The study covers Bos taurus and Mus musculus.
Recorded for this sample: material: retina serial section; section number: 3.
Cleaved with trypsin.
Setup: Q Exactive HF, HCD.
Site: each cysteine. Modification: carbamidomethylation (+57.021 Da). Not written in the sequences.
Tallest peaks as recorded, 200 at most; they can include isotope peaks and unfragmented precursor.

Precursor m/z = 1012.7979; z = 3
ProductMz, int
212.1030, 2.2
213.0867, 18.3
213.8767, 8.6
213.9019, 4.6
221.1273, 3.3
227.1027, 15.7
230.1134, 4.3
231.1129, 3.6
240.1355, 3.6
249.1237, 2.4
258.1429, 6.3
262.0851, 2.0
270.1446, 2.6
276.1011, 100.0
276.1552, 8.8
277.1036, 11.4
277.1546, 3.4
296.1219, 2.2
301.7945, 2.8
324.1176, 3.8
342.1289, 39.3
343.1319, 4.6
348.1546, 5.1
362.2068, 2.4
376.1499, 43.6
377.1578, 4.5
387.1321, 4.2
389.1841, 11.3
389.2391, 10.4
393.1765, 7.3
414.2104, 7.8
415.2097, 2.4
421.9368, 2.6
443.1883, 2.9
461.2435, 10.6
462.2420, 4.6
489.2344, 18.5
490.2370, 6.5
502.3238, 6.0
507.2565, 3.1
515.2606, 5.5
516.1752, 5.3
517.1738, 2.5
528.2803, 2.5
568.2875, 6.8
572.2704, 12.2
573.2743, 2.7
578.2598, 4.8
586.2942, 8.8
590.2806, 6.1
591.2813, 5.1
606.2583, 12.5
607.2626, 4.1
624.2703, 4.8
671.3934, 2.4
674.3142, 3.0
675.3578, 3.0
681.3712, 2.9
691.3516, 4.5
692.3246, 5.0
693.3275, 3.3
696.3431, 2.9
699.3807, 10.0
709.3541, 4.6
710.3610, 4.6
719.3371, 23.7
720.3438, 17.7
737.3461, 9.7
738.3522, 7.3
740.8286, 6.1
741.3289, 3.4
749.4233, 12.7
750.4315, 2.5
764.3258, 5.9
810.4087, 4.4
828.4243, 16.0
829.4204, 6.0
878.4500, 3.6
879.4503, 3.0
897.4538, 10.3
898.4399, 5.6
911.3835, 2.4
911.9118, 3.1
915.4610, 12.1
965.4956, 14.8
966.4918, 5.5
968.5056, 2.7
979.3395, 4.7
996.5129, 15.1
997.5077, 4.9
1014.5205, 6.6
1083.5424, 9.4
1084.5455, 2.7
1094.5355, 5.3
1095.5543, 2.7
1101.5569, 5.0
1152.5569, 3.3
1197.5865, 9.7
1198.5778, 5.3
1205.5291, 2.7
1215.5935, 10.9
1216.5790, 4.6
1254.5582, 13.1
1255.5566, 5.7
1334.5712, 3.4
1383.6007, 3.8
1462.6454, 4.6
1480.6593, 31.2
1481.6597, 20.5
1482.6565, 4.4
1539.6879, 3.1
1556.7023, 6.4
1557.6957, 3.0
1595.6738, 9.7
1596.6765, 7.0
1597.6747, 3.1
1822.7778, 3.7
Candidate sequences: {"YLHTALESVSNPEDPECESEGW(kyn)LLEK": 0.90}
Chemical formula: C131H198N32O49S
Matched intensity: 46%
Organism: Mus musculus
Fragment ions:
  249.1237 b4-H2O++
  258.1429 y2-H2O
  276.1552 y2
  277.1546 b2
  324.1176 internal-PED-H2O
  342.1289 internal-PED
  343.1319 internal-PED isotope
  387.1321 internal-PEC
  389.2391 y3
  414.2104 b3
  415.2097 b3 isotope
  502.3238 y4
  515.2606 b4
  516.1752 internal-PECE
  517.1738 internal-PECE isotope
  568.2875 b5-H2O
  586.2942 b5
  675.3578 y5-NH3
  681.3712 b6-H2O
  699.3807 b6
  740.8286 y12++
  741.3289 y12++ isotope
  749.4233 y6
  750.4315 y6 isotope
  810.4087 b7-H2O
  828.4243 b7
  829.4204 b7 isotope
  878.4500 y7
  879.4503 y7 isotope
  897.4538 b8-H2O
  911.3835 y15++
  915.4610 b8
  965.4956 y8
  966.4918 y8 isotope
  996.5129 b9-H2O
  997.5077 b9-H2O isotope
  1014.5205 b9
  1083.5424 b10-H2O
  1084.5455 b10-H2O isotope
  1094.5355 y9
  1101.5569 b10
  1197.5865 b11-H2O
  1215.5935 b11
  1254.5582 y10
  1255.5566 y10 isotope
  1383.6007 y11
  1462.6454 y12-H2O
  1480.6593 y12
  1481.6597 y12 isotope
  1482.6565 y12 2nd isotope
  1539.6879 b14-NH3
  1556.7023 b14
  1557.6957 b14 isotope
  1595.6738 y13
  1596.6765 y13 isotope
  1597.6747 y13 2nd isotope